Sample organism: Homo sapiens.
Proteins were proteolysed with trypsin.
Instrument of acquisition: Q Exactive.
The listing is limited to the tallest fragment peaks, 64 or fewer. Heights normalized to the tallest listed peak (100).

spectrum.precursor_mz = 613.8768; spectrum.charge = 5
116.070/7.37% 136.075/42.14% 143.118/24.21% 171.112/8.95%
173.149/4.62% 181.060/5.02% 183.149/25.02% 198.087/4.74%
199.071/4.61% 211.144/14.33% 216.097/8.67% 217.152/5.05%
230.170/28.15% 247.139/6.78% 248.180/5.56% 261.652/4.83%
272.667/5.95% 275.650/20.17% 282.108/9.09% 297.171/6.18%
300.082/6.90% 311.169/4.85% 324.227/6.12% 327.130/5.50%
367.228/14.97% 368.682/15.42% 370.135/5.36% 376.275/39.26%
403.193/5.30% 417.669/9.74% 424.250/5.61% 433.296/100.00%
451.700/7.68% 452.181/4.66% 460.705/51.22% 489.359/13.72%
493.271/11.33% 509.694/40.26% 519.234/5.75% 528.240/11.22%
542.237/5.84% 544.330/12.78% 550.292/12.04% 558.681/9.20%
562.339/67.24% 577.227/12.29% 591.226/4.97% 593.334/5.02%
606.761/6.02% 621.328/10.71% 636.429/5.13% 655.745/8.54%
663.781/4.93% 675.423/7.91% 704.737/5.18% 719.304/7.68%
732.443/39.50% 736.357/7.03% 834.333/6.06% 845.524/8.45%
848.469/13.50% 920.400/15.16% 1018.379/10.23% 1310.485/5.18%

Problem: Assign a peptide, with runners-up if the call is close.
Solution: (+229.16)-HGS(+79.97)GADS(+79.97)DYENTQSGDPLLGLEGK(+229.16)
Confidence in the match: 0.99

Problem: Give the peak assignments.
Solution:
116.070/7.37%[unassigned] 136.075/42.14%[Y immonium] 143.118/24.21%[int(LG-CO)] 171.112/8.95%[int(LG)]
173.149/4.62%[unassigned] 181.060/5.02%[unassigned] 183.149/25.02%[int(PL-CO)] 198.087/4.74%[int(NT-H2O)]
199.071/4.61%[unassigned] 211.144/14.33%[int(PL)] 216.097/8.67%[int(NT)] 217.152/5.05%[y2²⁺]
230.170/28.15%[cleaved tag] 247.139/6.78%[b3-H3PO4²⁺] 248.180/5.56%[unassigned] 261.652/4.83%[unassigned]
272.667/5.95%[y3-H2O²⁺] 275.650/20.17%[b4-H3PO4²⁺] 282.108/9.09%[unassigned] 297.171/6.18%[unassigned]
300.082/6.90%[unassigned] 311.169/4.85%[b5-H3PO4²⁺] 324.227/6.12%[int(PLL)] 327.130/5.50%[unassigned]
367.228/14.97%[b1] 368.682/15.42%[b6-H3PO4²⁺] 370.135/5.36%[unassigned] 376.275/39.26%[y1]
403.193/5.30%[unassigned] 417.669/9.74%[b6²⁺] 424.250/5.61%[b2] 433.296/100.00%[y2]
451.700/7.68%[unassigned] 452.181/4.66%[b7-H3PO4²⁺] 460.705/51.22%[unassigned] 489.359/13.72%[unassigned]
493.271/11.33%[b3-H3PO4] 509.694/40.26%[b8-H3PO4²⁺] 519.234/5.75%[unassigned] 528.240/11.22%[unassigned]
542.237/5.84%[unassigned] 544.330/12.78%[y3-H2O] 550.292/12.04%[b4-H3PO4] 558.681/9.20%[b8²⁺]
562.339/67.24%[y3] 577.227/12.29%[unassigned] 591.226/4.97%[b9-H3PO4²⁺] 593.334/5.02%[unassigned]
606.761/6.02%[unassigned] 621.328/10.71%[b5-H3PO4] 636.429/5.13%[unassigned] 655.745/8.54%[b10-H3PO4²⁺]
663.781/4.93%[unassigned] 675.423/7.91%[y4] 704.737/5.18%[b10²⁺] 719.304/7.68%[b5]
732.443/39.50%[y5] 736.357/7.03%[b6-H3PO4] 834.333/6.06%[b6] 845.524/8.45%[y6]
848.469/13.50%[unassigned] 920.400/15.16%[unassigned] 1018.379/10.23%[b8-H3PO4] 1310.485/5.18%[b10-H3PO4]

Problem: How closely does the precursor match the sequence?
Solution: Calculation gives m/z 613.8767, hence an error of +0.2 ppm.